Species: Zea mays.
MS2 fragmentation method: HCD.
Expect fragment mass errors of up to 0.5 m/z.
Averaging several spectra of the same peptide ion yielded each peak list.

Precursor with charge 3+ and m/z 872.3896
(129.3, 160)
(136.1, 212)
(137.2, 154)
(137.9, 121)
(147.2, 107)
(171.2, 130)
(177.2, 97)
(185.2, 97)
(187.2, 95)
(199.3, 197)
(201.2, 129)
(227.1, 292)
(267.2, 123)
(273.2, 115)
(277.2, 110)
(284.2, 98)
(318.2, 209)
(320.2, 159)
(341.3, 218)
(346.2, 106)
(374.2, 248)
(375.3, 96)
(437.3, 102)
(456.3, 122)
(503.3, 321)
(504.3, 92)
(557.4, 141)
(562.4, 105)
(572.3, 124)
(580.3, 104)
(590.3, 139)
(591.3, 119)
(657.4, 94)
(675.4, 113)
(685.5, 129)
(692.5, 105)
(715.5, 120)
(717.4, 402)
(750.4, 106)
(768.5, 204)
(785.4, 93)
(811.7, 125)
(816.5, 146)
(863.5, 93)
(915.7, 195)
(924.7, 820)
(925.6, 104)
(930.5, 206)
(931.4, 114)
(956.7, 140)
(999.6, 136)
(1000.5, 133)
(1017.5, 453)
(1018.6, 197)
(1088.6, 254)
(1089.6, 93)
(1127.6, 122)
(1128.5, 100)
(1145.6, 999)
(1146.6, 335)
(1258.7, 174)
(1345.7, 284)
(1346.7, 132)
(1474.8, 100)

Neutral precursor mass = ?
The calculation (m/z − 1.00728) × 3 returns 2614.147 Da.

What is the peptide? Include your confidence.
LGFFDGMPEFESLGASNVC(cam)TDGHK
Confidence: 0.99

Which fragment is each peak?
147.2,y(1)
284.2,y(2)
341.3,y(3)
456.3,y(4)
557.4,y(5)
717.4,y(6)
816.5,y(7)
930.5,y(8)
1017.5,y(9)
1088.6,y(10)
1145.6,y(11)
1258.7,y(12)
1345.7,y(13)
1474.8,y(14)
811.7,y(15)++
924.7,y(17)++
171.2,b(2)
318.2,b(3)
580.3,b(5)
768.5,b(7)
999.6,y(9)-H2O
1127.6,y(11)-H2O
915.7,y(17)-H2O++
750.4,b(7)-H2O
437.3,a(4)
931.4,y(8) isotope
1089.6,y(10) isotope
1146.6,y(11) isotope
1346.7,y(13) isotope

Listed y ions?
y1, y2, y3, y4, y5, y6, y7, y8, y9, y10, y11, y12, y13, y14, y15 and y17.

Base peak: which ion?
What appears at m/z 1145.6 is y(11), namely the last 11 residues (GASNVCTDGHK), charge 1+.

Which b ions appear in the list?
b2, b3, b5 and b7.